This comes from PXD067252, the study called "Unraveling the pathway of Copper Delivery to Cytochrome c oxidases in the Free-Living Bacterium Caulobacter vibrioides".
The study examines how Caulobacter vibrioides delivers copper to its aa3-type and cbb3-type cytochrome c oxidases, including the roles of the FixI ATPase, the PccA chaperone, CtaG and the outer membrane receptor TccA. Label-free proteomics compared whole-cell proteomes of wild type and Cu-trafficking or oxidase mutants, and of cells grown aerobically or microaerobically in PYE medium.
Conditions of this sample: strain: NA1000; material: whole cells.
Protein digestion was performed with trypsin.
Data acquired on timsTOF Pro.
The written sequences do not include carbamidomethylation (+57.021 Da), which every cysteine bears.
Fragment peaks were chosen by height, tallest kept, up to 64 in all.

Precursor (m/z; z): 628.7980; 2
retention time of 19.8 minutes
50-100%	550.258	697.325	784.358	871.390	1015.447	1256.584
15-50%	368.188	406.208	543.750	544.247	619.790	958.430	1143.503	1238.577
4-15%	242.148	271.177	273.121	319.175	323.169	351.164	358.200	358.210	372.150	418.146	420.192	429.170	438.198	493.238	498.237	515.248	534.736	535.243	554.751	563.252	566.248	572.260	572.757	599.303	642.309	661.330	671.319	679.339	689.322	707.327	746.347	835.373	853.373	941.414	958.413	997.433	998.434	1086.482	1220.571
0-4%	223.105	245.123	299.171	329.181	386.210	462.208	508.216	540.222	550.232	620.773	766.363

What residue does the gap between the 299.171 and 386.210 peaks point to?
The spacing of 87.039 matches serine (S), whose residue mass is 87.032.

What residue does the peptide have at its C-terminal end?
The residue is arginine (R).

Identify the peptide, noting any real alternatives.
LGAGSSSFGSSGSR (prob. 99%)

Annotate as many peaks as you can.
242.148 b3
245.123 y2-17
271.177 a4
273.121 internal GAGS
299.171 b4
319.175 y3
358.210 a5
368.188 b5-18
386.210 b5
406.208 y4
493.238 y5
508.216 y11^2
534.736 y12-18^2
535.243 y12-18^2 13C
543.750 y12^2
544.247 y12^2 13C
550.258 y6
563.252 y13-18^2
572.260 y13^2
619.790 p-18^2
679.339 a8
689.322 b8-18
697.325 y7
707.327 b8
746.347 b9-18
766.363 y8-18
784.358 y8
853.373 y9-18
871.390 y9
941.414 y10-17
958.430 y10
997.433 y11-18
998.434 y11-17
1015.447 y11
1086.482 y12
1143.503 y13
1256.584 p